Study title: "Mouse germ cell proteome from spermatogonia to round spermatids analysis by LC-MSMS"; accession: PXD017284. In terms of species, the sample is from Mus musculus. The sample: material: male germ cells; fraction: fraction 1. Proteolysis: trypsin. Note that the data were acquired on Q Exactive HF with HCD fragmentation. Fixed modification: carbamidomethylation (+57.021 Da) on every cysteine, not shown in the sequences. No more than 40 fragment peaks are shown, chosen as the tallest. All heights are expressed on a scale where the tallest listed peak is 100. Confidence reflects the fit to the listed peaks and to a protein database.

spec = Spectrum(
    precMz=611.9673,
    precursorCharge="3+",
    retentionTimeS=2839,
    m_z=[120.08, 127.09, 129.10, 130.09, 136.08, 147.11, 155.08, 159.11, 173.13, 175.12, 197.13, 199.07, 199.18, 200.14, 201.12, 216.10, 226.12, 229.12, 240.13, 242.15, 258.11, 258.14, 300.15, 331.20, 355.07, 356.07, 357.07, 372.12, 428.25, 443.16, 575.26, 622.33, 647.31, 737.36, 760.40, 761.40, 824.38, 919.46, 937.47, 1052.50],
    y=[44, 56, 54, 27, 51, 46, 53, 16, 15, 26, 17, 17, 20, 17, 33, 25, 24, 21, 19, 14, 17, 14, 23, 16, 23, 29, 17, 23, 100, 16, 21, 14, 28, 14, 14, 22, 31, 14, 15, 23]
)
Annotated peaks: 127.09 a2; 129.10 y1-H2O; 130.09 y1-NH3; 147.11 y1; 155.08 b2; 173.13 int LS-CO; 201.12 int LS; 226.12 b3; 229.12 int VE; 240.13 int ASV-H2O; 242.15 int GAL; 258.11 int EGA; 258.14 int ASV; 300.15 int ALD; 331.20 y3; 428.25 y4; 622.33 y6; 737.36 y7; 824.38 y8; 919.46 y9-H2O; 937.47 y9; 1052.50 y10
Matches:
* GPASVEGALDLSDGHPPSK - very high, 99%
Mods: none
Formula: C78H124N22O29
Monoisotopic mass: 1832.8905 Da
Intensity explained: 60%
Cleavages seen: 10 of 18
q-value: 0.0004
Observed mass: 1832.880 Da